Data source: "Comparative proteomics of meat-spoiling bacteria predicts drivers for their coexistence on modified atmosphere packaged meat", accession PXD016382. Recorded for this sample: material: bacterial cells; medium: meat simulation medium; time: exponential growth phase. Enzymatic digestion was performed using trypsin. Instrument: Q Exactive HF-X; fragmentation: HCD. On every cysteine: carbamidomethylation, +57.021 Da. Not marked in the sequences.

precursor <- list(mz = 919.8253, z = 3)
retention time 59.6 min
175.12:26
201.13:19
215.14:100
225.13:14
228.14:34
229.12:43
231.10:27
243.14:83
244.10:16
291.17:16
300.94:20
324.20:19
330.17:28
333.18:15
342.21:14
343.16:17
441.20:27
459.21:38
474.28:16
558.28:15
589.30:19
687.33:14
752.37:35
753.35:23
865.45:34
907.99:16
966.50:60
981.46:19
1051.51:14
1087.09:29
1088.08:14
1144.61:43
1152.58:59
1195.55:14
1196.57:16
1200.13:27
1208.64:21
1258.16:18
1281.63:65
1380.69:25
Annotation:
a2	215.14
b2-H2O	225.13
b2	243.14
b3-H2O	324.20
y3	333.18
b3	342.21
int(VQD)	343.16
y16 2+	907.99
y9	1051.51
y20 2+	1087.09
y21 2+	1144.61
y22-NH3 2+	1200.13
y22 2+	1208.64
y23 2+	1258.16
Peptide: EIVQDGTSILISSHLLSEM(ox)ELLADK (good)
Modifications: oxidation on M19; Elemental formula: C119H201N29O43S; Calculated mass: 2756.4154 Da; Intensity explained: 37%; Order not shown by the fragments: E1-I2, G6-I9, L10-L16, S17-L22, A23-K25
Further peaks fit a co-eluting peptide: VETEVEWTLYDLADR (2+, m/z 919.95): y1 175.12, b2 229.12, b3 330.17, b4 459.21, b5 558.28, y5 589.30, b6 687.33, y6 752.37, y7 865.45, y8 966.50, y9 1152.58, y10 1281.63, y11 1380.69